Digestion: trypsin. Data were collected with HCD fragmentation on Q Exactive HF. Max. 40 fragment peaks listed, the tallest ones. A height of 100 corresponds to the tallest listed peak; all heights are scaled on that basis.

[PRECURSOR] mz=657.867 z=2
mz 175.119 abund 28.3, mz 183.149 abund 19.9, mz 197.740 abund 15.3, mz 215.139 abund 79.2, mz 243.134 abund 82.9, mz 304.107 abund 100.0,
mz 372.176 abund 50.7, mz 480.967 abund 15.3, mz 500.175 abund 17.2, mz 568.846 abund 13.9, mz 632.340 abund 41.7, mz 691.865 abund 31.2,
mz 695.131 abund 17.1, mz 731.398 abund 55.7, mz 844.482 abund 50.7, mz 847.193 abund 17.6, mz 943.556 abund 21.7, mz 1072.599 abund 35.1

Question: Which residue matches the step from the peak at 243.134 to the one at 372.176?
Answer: The peaks are 129.042 apart, matching glutamate (E) with residue mass 129.043.

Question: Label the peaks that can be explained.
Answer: y1 +R = 175.119, y5 = 632.340, y6 +V = 731.398, y7 +L = 844.482, y8 +V = 943.556, y9 +E = 1072.599, b2 +LE = 243.134, b3 +E = 372.176, a2 = 215.139

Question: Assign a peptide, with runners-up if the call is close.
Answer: LEEVLVNELTR (99%)

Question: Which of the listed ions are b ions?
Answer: b2 and b3.